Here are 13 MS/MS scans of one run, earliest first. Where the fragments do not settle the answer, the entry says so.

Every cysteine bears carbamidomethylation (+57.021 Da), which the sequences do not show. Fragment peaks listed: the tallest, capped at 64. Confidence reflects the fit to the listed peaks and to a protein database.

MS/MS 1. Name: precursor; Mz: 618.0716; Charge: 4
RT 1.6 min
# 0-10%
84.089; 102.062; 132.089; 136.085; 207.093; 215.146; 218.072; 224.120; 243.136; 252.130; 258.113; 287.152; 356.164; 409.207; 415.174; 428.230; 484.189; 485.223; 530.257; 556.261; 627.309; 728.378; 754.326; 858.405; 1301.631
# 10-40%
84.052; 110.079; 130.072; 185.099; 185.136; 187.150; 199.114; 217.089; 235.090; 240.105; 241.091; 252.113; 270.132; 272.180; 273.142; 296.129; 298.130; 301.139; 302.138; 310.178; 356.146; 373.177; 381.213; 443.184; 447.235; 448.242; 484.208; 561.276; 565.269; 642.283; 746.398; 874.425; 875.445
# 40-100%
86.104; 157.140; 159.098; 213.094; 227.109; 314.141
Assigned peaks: no ion series assigned
Proposed peptide: not identified

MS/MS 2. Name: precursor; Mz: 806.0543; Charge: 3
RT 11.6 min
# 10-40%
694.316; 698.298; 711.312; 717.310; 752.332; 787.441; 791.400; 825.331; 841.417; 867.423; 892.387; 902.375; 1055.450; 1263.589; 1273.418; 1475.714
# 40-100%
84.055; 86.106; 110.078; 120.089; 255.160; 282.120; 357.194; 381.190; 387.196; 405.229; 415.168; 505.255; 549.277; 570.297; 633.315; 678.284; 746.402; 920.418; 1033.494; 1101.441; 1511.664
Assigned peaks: no ion series assigned
Proposed peptide: unassigned

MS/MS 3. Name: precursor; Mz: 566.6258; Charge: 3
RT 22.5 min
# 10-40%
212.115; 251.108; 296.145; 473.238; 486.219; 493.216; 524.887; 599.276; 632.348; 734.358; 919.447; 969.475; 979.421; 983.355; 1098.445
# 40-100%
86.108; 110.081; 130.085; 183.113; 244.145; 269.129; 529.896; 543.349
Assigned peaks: 632.348 (y11++) | 979.421 (b8) | 599.276 (b10++ +FA) | 130.085 (y1-NH3)
Proposed peptide: RDYDADSRFAQIIK
Probability: 60%
Alternative assignments: none

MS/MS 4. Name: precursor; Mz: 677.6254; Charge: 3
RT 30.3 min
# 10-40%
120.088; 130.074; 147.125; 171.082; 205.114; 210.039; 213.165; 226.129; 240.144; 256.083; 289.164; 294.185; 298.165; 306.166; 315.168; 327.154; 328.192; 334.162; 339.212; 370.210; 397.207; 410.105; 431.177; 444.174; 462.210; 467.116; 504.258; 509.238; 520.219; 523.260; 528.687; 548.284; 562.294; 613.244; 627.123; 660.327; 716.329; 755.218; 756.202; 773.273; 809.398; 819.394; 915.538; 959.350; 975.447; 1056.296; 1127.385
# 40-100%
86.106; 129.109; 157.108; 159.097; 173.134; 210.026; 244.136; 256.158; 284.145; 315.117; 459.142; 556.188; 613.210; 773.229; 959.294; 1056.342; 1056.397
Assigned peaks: no ion series assigned
Proposed peptide: no peptide assigned

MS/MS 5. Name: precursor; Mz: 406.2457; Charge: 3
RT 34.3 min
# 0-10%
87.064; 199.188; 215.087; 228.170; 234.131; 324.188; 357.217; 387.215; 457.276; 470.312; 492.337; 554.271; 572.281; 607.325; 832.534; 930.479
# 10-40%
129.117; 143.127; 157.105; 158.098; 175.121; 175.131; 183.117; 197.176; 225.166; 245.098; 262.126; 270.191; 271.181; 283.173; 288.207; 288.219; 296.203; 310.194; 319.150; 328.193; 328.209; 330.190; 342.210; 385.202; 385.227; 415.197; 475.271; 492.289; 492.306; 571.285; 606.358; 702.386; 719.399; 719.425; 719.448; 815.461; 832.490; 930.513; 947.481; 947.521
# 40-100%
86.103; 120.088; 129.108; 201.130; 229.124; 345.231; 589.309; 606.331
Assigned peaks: 175.121 (y1 +R) | 288.207 (y2 +L) | 345.231 (y3 +G) | 719.425 (y6 +AFR) | 328.193 (b3 +DVI) | 271.181 (y2-NH3)
Proposed peptide: DVILGAFRGLR
Probability: 15%
Alternative assignments: DVILGAFRGIR (15%)
I/L variants: identical fragment masses.

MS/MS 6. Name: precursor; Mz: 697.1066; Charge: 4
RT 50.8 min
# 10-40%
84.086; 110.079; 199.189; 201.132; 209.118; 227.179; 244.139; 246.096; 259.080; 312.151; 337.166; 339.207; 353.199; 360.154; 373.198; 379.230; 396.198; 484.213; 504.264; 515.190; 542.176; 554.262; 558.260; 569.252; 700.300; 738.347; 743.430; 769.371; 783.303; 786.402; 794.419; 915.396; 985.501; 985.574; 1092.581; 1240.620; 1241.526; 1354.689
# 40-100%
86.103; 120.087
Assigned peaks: no ion series assigned
Proposed peptide: not identified

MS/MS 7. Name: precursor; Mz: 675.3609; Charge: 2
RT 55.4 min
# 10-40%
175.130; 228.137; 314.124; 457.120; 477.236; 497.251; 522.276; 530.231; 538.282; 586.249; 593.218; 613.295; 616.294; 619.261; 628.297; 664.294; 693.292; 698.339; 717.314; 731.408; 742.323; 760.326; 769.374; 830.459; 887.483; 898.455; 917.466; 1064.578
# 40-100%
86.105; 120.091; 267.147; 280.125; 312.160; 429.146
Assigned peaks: no ion series assigned
Proposed peptide: no reliable match

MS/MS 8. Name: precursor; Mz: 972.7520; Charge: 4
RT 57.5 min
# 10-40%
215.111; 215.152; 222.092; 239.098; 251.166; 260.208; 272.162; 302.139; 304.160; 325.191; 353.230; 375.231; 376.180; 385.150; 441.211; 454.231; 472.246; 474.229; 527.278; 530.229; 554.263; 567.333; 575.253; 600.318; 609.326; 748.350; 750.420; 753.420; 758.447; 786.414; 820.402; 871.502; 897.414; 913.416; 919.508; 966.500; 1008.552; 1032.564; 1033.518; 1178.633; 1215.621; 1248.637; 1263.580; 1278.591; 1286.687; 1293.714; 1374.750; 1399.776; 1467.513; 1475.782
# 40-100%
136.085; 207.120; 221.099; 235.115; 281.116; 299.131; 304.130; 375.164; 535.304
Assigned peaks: no ion series assigned
Proposed peptide: unknown

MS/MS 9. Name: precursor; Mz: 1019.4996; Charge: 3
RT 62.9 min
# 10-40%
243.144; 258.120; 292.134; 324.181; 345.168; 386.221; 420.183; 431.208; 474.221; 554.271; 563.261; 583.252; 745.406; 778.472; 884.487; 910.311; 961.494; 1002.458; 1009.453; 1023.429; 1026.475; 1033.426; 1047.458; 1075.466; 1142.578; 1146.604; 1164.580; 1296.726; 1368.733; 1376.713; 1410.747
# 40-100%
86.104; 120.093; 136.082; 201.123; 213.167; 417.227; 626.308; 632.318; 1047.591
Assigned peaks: 961.494 (y15++) | 201.123 (b2 +LS) | 431.208 (b4 +ET) | 884.487 (b8) | 1142.578 (y18-NH3++)
Proposed peptide: LSETPIDKHNDFLYHKTTYAPFYQK
Probability: 25%
Alternative assignments: none

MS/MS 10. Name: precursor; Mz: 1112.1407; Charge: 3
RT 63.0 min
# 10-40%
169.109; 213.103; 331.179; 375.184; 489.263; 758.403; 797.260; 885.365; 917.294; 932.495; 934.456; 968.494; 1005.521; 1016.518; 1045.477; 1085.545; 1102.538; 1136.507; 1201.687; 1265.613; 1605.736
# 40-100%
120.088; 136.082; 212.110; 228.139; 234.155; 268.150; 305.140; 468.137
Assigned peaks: no ion series assigned
Proposed peptide: no reliable match

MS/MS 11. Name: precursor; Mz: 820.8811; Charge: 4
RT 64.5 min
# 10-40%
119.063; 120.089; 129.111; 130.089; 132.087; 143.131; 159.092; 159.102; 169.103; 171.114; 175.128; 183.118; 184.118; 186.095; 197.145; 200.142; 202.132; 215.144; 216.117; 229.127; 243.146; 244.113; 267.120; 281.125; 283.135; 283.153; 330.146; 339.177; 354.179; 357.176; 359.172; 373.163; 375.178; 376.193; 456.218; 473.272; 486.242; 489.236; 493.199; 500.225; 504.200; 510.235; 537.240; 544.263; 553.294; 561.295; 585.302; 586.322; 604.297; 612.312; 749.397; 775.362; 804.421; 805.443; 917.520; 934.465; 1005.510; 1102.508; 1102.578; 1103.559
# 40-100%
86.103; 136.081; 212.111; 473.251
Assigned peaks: no ion series assigned
Proposed peptide: no peptide assigned

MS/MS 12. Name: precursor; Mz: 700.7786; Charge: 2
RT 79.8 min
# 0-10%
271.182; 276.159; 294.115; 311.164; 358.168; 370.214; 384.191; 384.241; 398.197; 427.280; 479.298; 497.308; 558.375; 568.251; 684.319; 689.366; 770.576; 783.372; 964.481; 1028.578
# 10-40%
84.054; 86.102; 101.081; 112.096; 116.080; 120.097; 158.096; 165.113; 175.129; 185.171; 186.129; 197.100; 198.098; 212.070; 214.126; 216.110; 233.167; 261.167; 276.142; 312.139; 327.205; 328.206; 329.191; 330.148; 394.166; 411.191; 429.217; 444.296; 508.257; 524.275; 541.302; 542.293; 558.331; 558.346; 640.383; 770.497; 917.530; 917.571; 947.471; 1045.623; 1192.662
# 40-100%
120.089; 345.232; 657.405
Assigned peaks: no ion series assigned
Proposed peptide: unidentified

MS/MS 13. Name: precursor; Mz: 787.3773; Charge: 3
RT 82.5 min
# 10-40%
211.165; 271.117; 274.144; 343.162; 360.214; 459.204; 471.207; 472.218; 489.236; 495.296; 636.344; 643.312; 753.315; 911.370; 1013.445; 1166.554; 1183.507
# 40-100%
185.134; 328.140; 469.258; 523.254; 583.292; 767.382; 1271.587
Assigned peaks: no ion series assigned
Proposed peptide: no confident match

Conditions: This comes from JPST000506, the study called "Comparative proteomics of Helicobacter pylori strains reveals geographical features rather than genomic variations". Sample details: organism: Helicobacter pylori. Digestion was done with trypsin.